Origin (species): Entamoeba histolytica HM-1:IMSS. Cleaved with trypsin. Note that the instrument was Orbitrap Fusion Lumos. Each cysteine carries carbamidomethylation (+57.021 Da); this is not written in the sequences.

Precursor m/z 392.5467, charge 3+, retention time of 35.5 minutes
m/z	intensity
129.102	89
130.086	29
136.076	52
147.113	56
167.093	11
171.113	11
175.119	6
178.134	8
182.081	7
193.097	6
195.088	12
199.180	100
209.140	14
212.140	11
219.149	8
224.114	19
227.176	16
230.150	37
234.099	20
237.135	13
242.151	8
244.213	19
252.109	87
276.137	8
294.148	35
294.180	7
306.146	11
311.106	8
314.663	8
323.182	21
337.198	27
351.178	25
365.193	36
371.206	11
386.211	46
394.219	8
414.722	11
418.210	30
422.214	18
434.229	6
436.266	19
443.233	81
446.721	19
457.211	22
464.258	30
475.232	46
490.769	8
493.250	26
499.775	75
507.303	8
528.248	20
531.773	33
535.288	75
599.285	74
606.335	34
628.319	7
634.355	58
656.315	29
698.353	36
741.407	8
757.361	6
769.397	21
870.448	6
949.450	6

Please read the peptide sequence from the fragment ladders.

The precursor, m/z 392.5467 with charge state 3+, has neutral mass 1174.618 Da.

The y ions, taken from the C-terminus, build up from water plus a proton (19.018):
y1 147.113: +128.095 = K
y2 294.148: +147.035 = M(+15.99)
y3 457.211: +163.063 = Y
y4 528.248: +71.037 = A
y5 599.285: +71.037 = A
y6 698.353: +99.068 = V
y ion 949.450: +251.097 = a gap that could be H + N
Gap from the last y ion to MH+: 226.18 = tentatively L/I + L/I

Sequence with mass gaps: <gap 226.18><gap 251.097>VAAYM(+15.99)K.

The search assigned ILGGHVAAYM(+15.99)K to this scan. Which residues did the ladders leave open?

226.18 = IL (calculated 226.168)
251.097 = GGH (calculated 251.102)
Peptide mass: 1174.617 Da (calculated).

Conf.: confident, 99%
Ion assignments: y1-H2O at 129.102 | y1-NH3 at 130.086 | Imm-Y at 136.076 | y1 at 147.113 | a2 at 199.180 | b2 at 227.176 | y2-CH4SO at 230.150 | int VAA at 242.151 | int GGH at 252.109 | y2-H2O at 276.137 | y2 at 294.148 | int AAY at 306.146 | int GGHV at 351.178 | int LGGH at 365.193 | y7-CH4SO 2+ at 386.211 | y8-CH4SO 2+ at 414.722 | y7 2+ at 418.210 | y9-CH4SO 2+ at 443.233 | y8 2+ at 446.721 | y3 at 457.211 | y9 2+ at 475.232 | y10-CH4SO 2+ at 499.775 | y4 at 528.248 | y10 2+ at 531.773 | y5-CH4SO at 535.288 | y5 at 599.285 | y6-CH4SO at 634.355 | y6 at 698.353 | y9 at 949.450